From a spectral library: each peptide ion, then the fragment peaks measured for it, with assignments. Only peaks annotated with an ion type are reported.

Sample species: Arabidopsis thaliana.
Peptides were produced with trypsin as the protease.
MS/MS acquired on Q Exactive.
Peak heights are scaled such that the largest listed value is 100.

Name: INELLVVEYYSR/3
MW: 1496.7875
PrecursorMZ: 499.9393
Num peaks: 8
453.236 15 b4-17
470.264 36 b4
583.346 15 b5
588.279 80 y4
682.416 10 b6
699.305 23 y5-18
717.322 100 y5
816.393 53 y6
P(correct): 99%

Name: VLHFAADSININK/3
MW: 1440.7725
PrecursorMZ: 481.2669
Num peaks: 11
374.244 28 y3
471.263 21 y4-17
488.290 100 y4
497.296 25 b4
568.331 43 b5
601.371 25 y5
639.365 32 b6
688.404 21 y6
754.391 40 b7
823.413 36 b8-18
841.420 53 b8
P(correct): 99%